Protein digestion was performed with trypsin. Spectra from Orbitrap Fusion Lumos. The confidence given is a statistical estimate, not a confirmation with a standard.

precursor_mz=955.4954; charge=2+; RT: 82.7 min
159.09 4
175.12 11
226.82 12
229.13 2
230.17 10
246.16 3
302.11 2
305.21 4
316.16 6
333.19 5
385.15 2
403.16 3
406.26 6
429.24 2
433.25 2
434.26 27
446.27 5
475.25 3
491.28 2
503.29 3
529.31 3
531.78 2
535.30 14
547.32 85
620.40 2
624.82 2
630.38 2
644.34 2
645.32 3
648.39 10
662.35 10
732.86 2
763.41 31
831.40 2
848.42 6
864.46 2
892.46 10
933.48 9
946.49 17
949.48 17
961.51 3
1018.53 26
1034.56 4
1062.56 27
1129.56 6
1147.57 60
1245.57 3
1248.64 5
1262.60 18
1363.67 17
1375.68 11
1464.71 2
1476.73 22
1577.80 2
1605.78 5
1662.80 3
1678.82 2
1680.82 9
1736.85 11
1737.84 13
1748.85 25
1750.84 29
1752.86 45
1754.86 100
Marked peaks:
ion	m/z
y1	175.12
y2	246.16
y3	333.19
y4	446.27
y5	547.32
y6	662.35
y7	848.42
y8	961.51
y9	1018.53
y10	1147.57
y11	1262.60
y12	1375.68
y13	1476.73
b1	434.26
b2	535.30
b3	648.39
b4	763.41
b5	892.46
b6	949.48
b7	1062.56
b8	1248.64
b9	1363.67
b10	1464.71
b11	1577.80
y2-NH3	229.13
y3-NH3	316.16
y4-NH3	429.24
y5-H2O	529.31
y6-H2O	644.34
y6-NH3	645.32
y7-NH3	831.40
y10-H2O	1129.56
y11-NH3	1245.57
b3-H2O	630.38
a1	406.26
a3	620.40
a5	864.46
a7	1034.56
precursor-H2O^2+	946.49
WD internal	302.11
WDT-H2O internal	385.15
WDT internal	403.16
Imm-W	159.09
cleaved tag	305.21
Rank 1: (+304.21)-ETIDEGLWDTLSAR
Probability correct: 99%
PTMs: a TMTpro tag on the N-terminus; Formula: C77[13C]7H133N19[15N]2O29; Precursor error: +0.5 ppm; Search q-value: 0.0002; Measured neutral mass: 1908.976 Da